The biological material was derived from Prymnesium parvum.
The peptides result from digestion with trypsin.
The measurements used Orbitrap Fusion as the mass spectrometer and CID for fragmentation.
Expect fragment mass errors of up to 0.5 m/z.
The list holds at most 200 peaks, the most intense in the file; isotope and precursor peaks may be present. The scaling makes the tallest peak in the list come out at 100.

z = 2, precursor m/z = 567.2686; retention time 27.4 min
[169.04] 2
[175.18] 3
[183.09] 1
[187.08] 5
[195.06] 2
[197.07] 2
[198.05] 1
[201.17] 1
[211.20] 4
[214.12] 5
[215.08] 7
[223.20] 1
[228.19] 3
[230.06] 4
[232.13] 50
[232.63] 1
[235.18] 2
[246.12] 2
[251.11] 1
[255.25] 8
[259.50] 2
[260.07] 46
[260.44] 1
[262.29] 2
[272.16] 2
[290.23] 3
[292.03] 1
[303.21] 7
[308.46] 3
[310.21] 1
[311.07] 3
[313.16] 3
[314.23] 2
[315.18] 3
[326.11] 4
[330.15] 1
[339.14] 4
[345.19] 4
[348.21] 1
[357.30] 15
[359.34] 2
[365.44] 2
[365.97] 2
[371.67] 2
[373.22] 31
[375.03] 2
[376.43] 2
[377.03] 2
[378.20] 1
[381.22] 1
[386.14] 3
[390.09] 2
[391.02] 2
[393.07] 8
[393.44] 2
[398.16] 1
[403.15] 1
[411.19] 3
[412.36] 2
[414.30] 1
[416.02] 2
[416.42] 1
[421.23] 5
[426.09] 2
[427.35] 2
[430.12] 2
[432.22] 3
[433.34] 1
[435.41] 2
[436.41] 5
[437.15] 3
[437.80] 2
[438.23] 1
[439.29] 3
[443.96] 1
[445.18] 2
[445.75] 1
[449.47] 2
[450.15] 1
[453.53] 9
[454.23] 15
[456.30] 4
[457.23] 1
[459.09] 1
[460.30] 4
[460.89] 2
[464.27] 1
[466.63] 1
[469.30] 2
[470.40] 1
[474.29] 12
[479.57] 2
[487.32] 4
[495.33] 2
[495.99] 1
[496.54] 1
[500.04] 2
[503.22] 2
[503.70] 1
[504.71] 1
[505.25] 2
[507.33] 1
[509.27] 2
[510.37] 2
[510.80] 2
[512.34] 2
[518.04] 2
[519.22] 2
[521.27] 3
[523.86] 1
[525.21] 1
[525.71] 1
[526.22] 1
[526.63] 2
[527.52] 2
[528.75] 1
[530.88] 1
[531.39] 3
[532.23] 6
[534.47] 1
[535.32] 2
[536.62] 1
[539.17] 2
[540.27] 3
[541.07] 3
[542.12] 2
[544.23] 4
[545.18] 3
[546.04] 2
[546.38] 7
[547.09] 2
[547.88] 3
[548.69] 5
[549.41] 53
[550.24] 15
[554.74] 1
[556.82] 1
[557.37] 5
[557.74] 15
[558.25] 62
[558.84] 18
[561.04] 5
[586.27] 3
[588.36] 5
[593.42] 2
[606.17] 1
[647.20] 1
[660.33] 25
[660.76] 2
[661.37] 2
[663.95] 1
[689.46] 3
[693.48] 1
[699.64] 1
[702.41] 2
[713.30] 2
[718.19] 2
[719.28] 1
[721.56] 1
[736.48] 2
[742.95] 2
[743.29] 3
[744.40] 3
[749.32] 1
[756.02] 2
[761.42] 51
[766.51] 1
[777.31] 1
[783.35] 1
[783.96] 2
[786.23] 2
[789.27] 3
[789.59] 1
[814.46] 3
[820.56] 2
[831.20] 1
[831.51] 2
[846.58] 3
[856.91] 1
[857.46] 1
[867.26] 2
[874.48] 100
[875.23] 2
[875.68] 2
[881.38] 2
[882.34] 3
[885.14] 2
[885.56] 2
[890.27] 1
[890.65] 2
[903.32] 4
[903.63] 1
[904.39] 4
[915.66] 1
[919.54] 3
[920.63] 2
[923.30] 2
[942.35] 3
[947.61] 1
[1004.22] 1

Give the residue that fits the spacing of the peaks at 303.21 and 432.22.
The separation is 129.01, consistent with glutamate (E) at residue mass 129.04.

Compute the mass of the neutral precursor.
1132.523 Da, the result of (m/z minus 1.00728) times 2.

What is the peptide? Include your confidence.
C[Carbamidomethyl]VLTNNEAGR
Match confidence: 99%
Next best: none in contention

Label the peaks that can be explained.
874.48 [y8] | 558.25 [prec-18^2] | 761.42 [y7] | 232.13 [y2 or a2] | 260.07 [b2] | 373.22 [b3] | 660.33 [y6] | 474.29 [b4] | 546.38 [y5] | 303.21 [y3] | 214.12 [y2-18] | 588.36 [b5] | 345.19 [a3] | 456.30 [b4-18] | 814.46 [b7-17] | 175.18 [y1] | 432.22 [y4] | 457.23 [b4-18 isotope]

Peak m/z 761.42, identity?
You are looking at y7 at m/z 761.42, which corresponds to the last 7 residues (TNNEAGR), charge 1+.

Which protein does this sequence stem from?
K Homology domain-containing protein (AB1Y20_014588, A0AB34IB10), residues 107 to 116.

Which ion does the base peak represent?
Peak at m/z 874.48, assigned y8: the last 8 residues (LTNNEAGR), charge 1+.

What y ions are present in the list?
y1, y3, y4, y5, y6, y7 and y8.